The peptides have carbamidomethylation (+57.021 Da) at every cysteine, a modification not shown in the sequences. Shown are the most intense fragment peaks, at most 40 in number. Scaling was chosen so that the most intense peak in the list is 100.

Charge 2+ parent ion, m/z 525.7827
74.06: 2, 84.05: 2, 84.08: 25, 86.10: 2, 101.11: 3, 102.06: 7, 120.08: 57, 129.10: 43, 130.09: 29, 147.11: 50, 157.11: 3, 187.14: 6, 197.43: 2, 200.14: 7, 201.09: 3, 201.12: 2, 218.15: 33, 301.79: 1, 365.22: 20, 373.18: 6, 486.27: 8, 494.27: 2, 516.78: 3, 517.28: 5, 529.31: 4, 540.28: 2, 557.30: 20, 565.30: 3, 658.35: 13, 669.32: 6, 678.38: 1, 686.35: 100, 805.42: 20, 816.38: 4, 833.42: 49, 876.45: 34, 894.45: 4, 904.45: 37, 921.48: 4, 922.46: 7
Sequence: RSEIAEFAK [0.99]
PTMs: none
Molecular formula: C46H75N13O15
Calculated mass: 1049.5506 Da
Precursor mass error: +0.3 ppm
Share of listed intensity explained: 95%
Bond coverage: 7 of 8
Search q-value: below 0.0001
From protein: Aconitate hydratase, mitochondrial (SMACR_03518, A0A8S9A201)
Location: 316-324
Species: Sordaria macrospora
Observed mass: 1049.551 Da
Residues the ladder does not order: S2-E3
Ion assignments:
74.06: 2 = ?, 84.05: 2 = imm(E-H2O), 84.08: 25 = imm(K-NH3), 86.10: 2 = imm(L/I), 101.11: 3 = imm(K), 102.06: 7 = imm(E), 120.08: 57 = imm(F), 129.10: 43 = y1-H2O, 130.09: 29 = y1-NH3, 147.11: 50 = y1, 157.11: 3 = ?, 187.14: 6 = ?, 197.43: 2 = ?, 200.14: 7 = y2-H2O, 201.09: 3 = AE internal, 201.12: 2 = y2-NH3, 218.15: 33 = y2, 301.79: 1 = ?, 365.22: 20 = y3, 373.18: 6 = b3, 486.27: 8 = b4, 494.27: 2 = y4, 516.78: 3 = parent-H2O++, 517.28: 5 = ?, 529.31: 4 = a5, 540.28: 2 = b5-NH3, 557.30: 20 = b5, 565.30: 3 = y5, 658.35: 13 = a6, 669.32: 6 = b6-NH3, 678.38: 1 = y6, 686.35: 100 = b6, 805.42: 20 = a7, 816.38: 4 = ?, 833.42: 49 = b7, 876.45: 34 = y8-H2O, 894.45: 4 = y8, 904.45: 37 = b8, 921.48: 4 = ?, 922.46: 7 = ?

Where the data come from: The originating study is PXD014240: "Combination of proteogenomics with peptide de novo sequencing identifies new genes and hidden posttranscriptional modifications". The biological source of the sample is Sordaria macrospora. Recorded for this sample: strain: R19027 (wild type); genotype: wild type; genome: PRJNA391581; material: mycelium; time: 7 days; medium: BMM liquid medium; method: trypsin digestion, pH 8. Digested with trypsin.